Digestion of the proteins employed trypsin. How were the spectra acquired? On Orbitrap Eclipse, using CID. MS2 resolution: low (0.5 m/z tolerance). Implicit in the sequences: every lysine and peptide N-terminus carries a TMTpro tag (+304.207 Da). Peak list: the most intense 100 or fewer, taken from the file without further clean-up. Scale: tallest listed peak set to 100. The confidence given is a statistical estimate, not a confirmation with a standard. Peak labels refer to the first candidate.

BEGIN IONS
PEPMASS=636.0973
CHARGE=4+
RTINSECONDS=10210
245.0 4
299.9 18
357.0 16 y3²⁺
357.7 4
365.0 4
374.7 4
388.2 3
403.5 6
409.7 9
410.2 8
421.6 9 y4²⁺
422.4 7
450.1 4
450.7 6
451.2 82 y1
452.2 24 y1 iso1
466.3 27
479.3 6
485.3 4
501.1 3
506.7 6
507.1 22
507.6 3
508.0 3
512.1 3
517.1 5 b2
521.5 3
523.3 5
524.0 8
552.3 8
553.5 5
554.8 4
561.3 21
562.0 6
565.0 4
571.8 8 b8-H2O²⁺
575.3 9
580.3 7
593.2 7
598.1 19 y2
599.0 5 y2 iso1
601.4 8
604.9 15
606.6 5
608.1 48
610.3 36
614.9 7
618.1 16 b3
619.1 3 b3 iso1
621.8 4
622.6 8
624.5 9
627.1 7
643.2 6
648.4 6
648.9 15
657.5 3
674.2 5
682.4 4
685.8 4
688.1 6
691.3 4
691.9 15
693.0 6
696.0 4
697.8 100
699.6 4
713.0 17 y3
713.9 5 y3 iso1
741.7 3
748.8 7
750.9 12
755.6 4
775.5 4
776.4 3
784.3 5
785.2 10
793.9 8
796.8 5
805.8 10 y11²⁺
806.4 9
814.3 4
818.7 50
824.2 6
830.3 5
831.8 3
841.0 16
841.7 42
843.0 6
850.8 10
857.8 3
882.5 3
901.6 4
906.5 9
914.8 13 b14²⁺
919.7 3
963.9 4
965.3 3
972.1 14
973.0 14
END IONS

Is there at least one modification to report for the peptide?
No, there is none to report.

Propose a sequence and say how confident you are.
LVTEALDNNPQSIEDFK
Confidence in the match: firm, 99%